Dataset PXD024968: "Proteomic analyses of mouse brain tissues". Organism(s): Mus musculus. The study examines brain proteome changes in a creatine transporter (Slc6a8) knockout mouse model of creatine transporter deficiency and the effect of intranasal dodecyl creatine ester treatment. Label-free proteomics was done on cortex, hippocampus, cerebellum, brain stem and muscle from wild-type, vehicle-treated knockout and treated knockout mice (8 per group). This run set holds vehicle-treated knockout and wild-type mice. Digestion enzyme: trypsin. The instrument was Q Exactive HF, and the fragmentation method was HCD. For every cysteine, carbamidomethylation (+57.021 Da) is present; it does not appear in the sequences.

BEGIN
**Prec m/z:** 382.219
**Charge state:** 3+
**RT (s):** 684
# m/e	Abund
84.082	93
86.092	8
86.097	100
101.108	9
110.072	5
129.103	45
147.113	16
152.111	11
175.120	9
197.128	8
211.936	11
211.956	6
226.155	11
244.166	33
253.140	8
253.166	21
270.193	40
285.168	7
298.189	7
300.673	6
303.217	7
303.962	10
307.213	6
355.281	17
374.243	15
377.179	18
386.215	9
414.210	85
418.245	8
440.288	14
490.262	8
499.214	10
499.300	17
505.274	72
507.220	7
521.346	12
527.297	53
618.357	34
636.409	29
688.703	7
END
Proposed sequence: RAGEILSDRK, probability 0.99
Calculated mass: 1143.6360 Da
Backbone bonds with an ion: 7 of 9
Source protein: Nebulin (Neb, A0A571BF58)
Residues: 3890-3899
Species: Mus musculus
Interpreted peaks:
86.097,imm L/I
84.082,imm K-NH3
414.210,b4+
505.274,y4+
527.297,b5+
129.103,y1-H2O+
618.357,y5+
499.300,a5+
147.113,y1+
152.111,y2++
386.215,a4+
101.108,imm K
253.140,y4++
418.245,y3+
303.217,y2+
285.168,b3+